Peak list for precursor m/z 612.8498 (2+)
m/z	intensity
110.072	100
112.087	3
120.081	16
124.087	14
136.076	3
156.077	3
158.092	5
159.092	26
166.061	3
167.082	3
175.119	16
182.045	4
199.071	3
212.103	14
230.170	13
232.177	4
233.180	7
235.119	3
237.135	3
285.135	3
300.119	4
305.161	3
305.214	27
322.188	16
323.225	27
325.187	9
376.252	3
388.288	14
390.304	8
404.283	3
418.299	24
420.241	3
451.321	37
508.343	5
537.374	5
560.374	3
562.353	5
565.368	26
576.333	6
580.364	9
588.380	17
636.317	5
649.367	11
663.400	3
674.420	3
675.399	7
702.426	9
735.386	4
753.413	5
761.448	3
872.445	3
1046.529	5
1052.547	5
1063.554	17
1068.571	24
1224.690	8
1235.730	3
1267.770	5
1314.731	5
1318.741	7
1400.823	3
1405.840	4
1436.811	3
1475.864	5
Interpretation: (+304.21)-VGDVVEFR
How sure: 0.90
Lower-ranked matches: none in contention
Molecular formula: C49[13C]7H90N12[15N]2O16 | Error: +1.3 ppm | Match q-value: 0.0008 | Taxon: Homo sapiens | Neutral mass: 1223.685 Da
Peak assignments: 175.119 y(1); 322.188 y(2); 649.367 y(5); 325.187 y(5)++; 404.283 b(1); 576.333 b(3); 675.399 b(4); 158.092 y(1)-NH3; 305.161 y(2)-NH3; 1224.690 precursor; 112.087 immonium R-NH3; 120.081 immonium F; 305.214 intact tag

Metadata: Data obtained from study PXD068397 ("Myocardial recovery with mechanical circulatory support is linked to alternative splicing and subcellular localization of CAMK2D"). The sample under study is from Homo sapiens. The study seeks molecular signatures of myocardial recovery (reverse remodeling) after left ventricular assist device support in heart failure. Paired pre- and post-LVAD myocardial samples from responders and non-responders, plus non-failing control hearts, were profiled by RNA-seq and TMT proteomics and phosphoproteomics, with follow-up in rodent cardiomyocytes and engineered heart tissues. Proteolysis: trypsin. The mass spectrometer used for acquisition was Q Exactive HF-X. Charge deconvolution was applied to those fragments whose charge was readable.